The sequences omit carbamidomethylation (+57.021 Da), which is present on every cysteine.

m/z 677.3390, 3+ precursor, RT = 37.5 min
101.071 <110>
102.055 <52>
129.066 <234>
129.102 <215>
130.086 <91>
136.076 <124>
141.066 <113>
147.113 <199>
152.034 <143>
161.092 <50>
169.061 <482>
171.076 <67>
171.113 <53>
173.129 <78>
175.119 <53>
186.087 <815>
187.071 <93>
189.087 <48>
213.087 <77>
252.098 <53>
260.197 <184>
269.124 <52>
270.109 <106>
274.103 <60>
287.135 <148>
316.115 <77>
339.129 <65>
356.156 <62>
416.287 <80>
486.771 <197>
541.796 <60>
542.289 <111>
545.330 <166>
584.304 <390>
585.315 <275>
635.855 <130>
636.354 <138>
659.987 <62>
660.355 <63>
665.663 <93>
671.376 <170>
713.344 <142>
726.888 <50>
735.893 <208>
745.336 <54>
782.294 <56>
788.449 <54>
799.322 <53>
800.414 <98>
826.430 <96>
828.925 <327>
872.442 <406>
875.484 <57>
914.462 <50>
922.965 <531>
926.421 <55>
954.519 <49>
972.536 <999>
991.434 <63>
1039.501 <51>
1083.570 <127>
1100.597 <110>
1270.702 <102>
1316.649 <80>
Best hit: GQTSGEEAGLQPSKDEGVLK - high, 99%
Modified residues: none
Molecular formula: C84H140N24O34
Monoisotopic mass: 2028.9964 Da
Mass error: -0.6 ppm
Source protein: Ribosomal protein S6 kinase alpha-1 (RPS6KA1, Q15418)
Protein positions: 23-42
Peak annotations: 101.071: immonium Q, 102.055: immonium E, 129.066: int AG, 129.102: y1-H2O, 130.086: y1-NH3, 147.113: y1, 161.092: int TS-CO, 169.061: b2-NH3, 171.076: int TS-H2O, 171.113: int GL, 186.087: b2, 187.071: int GE, 189.087: int TS, 260.197: y2, 269.124: b3-H2O, 270.109: b3-NH3, 274.103: int SGE, 287.135: b3, 316.115: int GEE, 356.156: b4-H2O, 416.287: y4, 486.771: y9²⁺, 541.796: y10-H2O²⁺, 542.289: y10-NH3²⁺, 545.330: y5, 635.855: y12²⁺, 636.354: y12²⁺ M+1, 660.355: y6, 671.376: y13²⁺, 726.888: y14-H2O²⁺, 735.893: y14²⁺, 788.449: y7, 799.322: b9-H2O, 800.414: y15²⁺, 828.925: y16²⁺, 872.442: y17²⁺, 875.484: y8, 922.965: y18²⁺, 954.519: y9-H2O, 972.536: y9, 1083.570: y10-NH3, 1100.597: y10, 1270.702: y12
Probable co-eluting peptide: DKEAAGEGPALYEDPPDQK (3+), giving 584.304: y5, 926.421: b10, 991.434: y8, 1039.501: b11

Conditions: Derived from Homo sapiens. Sample details: material: bladder tissue; method: LC-MS/MS, Q Exactive HF. Peptides were fragmented with HCD.